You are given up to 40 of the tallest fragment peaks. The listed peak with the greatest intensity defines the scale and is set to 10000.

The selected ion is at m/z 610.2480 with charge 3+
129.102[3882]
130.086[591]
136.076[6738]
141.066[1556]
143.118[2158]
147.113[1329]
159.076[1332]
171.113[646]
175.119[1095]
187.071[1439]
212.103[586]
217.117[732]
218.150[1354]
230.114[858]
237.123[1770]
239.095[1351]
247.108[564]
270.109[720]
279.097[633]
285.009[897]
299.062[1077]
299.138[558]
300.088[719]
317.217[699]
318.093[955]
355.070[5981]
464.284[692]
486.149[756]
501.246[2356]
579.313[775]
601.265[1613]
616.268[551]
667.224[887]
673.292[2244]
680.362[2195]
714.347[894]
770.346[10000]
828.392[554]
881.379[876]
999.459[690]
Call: ADDSDYYTQPGDYYR [99%]
Elemental formula: C80H105N19O31; Calculated monoisotopic mass: 1827.7224 Da; Measured neutral mass: 1827.722 Da; Order not fixed by the main ion series: A1-D2, D3-Y6, T8-Q9
What each peak is: {"y6": 770.346, "Imm-Y": 136.076, "y3": 501.246, "y5": 673.292, "b2": 187.071, "a2": 159.076, "y1": 175.119, "internal DDS": 318.093, "b6": 667.224, "y7-NH3": 881.379, "internal TQ": 230.114, "b5-H2O": 486.149, "internal PGD": 270.109, "y8": 999.459, "internal DY": 279.097, "internal TQ-H2O": 212.103, "y4": 616.268}

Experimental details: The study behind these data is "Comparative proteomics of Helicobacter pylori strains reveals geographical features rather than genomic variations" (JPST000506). Recorded for this sample: organism: Helicobacter pylori. enzyme=trypsin.